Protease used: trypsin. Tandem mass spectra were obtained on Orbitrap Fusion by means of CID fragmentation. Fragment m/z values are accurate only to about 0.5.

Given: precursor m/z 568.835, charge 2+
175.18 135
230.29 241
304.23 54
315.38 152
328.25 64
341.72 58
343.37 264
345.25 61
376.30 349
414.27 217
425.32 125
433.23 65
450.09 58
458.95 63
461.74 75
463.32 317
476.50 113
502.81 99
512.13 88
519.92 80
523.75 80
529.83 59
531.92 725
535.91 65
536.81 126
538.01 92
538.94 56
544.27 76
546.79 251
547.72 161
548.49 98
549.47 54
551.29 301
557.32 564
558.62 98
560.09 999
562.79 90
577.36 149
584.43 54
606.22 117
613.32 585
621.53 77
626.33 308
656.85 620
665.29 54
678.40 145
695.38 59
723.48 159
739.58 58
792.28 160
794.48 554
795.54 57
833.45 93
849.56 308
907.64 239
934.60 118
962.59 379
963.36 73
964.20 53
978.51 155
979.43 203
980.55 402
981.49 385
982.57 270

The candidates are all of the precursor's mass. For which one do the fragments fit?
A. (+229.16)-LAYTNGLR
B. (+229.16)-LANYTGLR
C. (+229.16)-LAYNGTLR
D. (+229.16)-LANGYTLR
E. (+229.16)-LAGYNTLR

A.

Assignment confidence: 99%
Peak assignments: 560.09 (prec-H2O 2+), 794.48 (y7), 962.59 (b7), 849.56 (b6), 343.37 (b1), 230.29 (y4 2+), 414.27 (b2), 723.48 (y6), 315.38 (a1), 577.36 (b3), 678.40 (b4), 175.18 (y1), 934.60 (a7), 328.25 (y3-NH3), 345.25 (y3), 795.54 (y7 13C)